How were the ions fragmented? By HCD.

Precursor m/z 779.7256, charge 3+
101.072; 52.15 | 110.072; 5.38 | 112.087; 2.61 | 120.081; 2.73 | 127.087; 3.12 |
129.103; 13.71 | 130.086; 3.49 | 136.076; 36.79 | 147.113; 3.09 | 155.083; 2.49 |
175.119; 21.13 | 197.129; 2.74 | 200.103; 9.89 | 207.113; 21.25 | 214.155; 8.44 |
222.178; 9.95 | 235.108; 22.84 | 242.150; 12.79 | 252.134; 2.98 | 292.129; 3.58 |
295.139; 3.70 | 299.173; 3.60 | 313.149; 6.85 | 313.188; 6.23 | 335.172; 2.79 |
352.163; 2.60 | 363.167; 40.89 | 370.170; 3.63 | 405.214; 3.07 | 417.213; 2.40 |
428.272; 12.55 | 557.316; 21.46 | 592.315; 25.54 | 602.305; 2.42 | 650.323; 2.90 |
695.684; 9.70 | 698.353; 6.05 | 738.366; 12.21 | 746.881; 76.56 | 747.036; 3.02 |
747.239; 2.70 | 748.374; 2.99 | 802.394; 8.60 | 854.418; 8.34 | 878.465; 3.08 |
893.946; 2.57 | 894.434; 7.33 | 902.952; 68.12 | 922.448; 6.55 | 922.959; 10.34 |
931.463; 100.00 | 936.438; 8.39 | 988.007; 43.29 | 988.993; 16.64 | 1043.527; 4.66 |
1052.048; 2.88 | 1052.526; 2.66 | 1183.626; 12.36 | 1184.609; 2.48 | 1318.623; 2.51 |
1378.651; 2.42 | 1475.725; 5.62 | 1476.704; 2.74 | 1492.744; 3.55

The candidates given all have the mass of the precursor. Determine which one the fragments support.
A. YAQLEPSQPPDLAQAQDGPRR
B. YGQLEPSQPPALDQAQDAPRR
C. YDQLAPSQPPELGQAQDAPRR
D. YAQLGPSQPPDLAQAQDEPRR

D - YAQLGPSQPPDLAQAQDEPRR.

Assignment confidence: 99%
Identified fragments: 175.119 = y1 +R, 428.272 = y3 +PR, 557.316 = y4 +E, 1183.626 = y10, 592.315 = y10^2, 698.353 = y12^2 +PD, 1492.744 = y13 +P, 746.881 = y13^2, 854.418 = y15^2 +SQ, 902.952 = y16^2 +P, 931.463 = y17^2 +G, 988.007 = y18^2 +L, 235.108 = b2 +YA, 363.167 = b3 +Q, 1052.526 = y9-18, 1475.725 = y13-17, 738.366 = y13-17^2, 802.394 = y14-17^2, 893.946 = y16-18^2, 894.434 = y16-17^2, 1043.527 = y19-17^2, 207.113 = a2, 335.172 = a3, 127.087 = internal-GP-28, 155.083 = internal-GP, 200.103 = internal-AQ, 214.155 = internal-QL-28, 242.150 = internal-QL, 295.139 = internal-PSQ-18, 299.173 = internal-QLG, 313.149 = internal-PSQ, 313.188 = internal-AQL, 370.170 = internal-GPSQ, 101.072 = imm. Q, 112.087 = imm. R-17, 136.076 = imm. Y